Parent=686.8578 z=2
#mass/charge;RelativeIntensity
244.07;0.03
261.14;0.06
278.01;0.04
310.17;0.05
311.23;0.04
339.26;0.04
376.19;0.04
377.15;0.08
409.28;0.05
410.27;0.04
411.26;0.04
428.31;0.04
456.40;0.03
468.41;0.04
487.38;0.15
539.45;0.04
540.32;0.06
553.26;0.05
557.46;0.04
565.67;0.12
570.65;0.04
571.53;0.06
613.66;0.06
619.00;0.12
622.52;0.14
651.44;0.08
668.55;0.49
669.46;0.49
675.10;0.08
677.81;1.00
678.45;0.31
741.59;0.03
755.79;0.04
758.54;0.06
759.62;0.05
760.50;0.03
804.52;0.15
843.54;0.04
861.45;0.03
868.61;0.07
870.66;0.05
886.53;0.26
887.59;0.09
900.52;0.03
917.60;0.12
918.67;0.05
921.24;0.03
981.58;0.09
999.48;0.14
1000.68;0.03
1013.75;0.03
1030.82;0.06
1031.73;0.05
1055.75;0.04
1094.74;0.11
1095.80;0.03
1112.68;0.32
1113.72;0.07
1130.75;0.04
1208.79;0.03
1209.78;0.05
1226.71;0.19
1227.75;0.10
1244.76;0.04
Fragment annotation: 261.14 is y2+ +NK, 487.38 is y4+ +IL, 758.54 is y6+ +RD, 887.59 is y7+ +E, 1130.75 is y9+ +NE, 622.52 is y10++ +L, 886.53 is b7+, 999.48 is b8+ +I, 1112.68 is b9+ +L, 1226.71 is b10+ +N, 741.59 is y6-NH3+, 339.26 is b3-H2O+, 468.41 is b4-H2O+, 981.58 is b8-H2O+, 1094.74 is b9-H2O+, 677.81 is parent-H2O++, 1095.80 is b9-H2O+ iso1, 1227.75 is b10+ iso1
Suggested sequence: ELNEERDILNK (almost certain, 99%)
Modified residues: none; Elemental formula: C57H97N17O22; Calculated monoisotopic mass: 1371.6994 Da; Explained intensity: 44%

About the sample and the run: Sample source (organism): Staphylococcus aureus subsp. aureus str. Newman. Experimental condition: strain: Newman; material: cells; medium: chemically defined medium without methionine; treatment: methionine addition after methionine deprivation; dose: 10 mM methionine. Protease: trypsin. Low-resolution MS/MS; allow 0.5 m/z on fragment masses.